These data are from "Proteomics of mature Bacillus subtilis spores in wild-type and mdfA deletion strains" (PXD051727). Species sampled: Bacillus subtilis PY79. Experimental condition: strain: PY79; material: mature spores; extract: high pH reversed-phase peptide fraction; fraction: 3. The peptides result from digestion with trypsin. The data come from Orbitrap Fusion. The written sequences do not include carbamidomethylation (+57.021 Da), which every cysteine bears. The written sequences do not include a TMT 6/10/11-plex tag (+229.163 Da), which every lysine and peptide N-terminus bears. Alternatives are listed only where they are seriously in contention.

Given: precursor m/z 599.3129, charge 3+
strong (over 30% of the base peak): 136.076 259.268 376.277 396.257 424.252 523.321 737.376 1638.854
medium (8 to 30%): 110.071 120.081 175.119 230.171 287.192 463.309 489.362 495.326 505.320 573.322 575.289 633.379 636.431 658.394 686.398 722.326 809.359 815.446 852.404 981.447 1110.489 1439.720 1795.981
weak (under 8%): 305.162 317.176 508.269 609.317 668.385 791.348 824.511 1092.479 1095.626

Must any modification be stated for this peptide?
Yes. On the peptide: deamidation on N3 and oxidation on M4.

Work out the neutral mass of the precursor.
It comes to 1794.917 Da, via (m/z − 1.00728) × 3.

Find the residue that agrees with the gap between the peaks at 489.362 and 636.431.
Gap of 147.069 observed, consistent with residue mass 147.068 for phenylalanine (F).

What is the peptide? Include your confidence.
TEN(+0.98)M(+15.99)SYSTFIK
How sure: fairly high

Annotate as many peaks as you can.
136.076 [imm Y]; 376.277 [y1]; 230.171 [intact tag]; 489.362 [y2]; 575.289 [b3]; 120.081 [imm F]; 722.326 [b4]; 809.359 [b5]; 636.431 [y3]; 824.511 [y5]; 791.348 [b5-H2O]

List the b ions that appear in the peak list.
b3, b4 and b5.

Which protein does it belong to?
ATP-dependent zinc metalloprotease FtsH (ftsH, P37476), residues 32 to 42.

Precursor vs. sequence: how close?
Compared with the calculated m/z (599.3111), the error amounts to +3.0 ppm.